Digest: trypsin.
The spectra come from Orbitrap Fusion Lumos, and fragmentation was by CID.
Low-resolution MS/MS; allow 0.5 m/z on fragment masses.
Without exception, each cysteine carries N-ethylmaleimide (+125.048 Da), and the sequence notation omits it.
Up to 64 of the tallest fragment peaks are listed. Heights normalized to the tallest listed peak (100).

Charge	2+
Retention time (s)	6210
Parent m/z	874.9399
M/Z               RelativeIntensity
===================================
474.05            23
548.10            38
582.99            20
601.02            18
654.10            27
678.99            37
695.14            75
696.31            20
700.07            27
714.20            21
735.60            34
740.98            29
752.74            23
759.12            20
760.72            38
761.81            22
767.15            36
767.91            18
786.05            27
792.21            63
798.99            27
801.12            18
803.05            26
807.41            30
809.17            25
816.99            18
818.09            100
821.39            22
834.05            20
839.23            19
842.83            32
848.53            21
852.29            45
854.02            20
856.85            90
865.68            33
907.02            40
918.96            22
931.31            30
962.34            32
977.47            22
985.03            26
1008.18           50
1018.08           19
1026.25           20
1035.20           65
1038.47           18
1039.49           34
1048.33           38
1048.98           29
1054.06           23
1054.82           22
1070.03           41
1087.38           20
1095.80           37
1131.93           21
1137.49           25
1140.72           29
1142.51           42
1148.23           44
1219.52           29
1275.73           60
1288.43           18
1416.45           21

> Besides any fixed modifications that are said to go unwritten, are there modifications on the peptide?
No modification to report.

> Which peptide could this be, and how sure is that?
EVISTAIQDIMSGAGEK [high, 99%]

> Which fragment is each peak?
mz,ion
548.10,y6
582.99,b6-H2O
601.02,b6
678.99,y7
714.20,b7
760.72,y15++
792.21,y8
865.68,precursor-H2O++
907.02,y9
1035.20,y10
1148.23,y11
1219.52,y12
1288.43,b12
1416.45,b14

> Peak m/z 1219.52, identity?
m/z 1219.52: y12, the last 12 residues (AIQDIMSGAGEK), charge 1+.

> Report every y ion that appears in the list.
y6, y7, y8, y9, y10, y11, y12 and y15.

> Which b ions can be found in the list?
b6, b7, b12 and b14.

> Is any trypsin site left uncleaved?
Zero.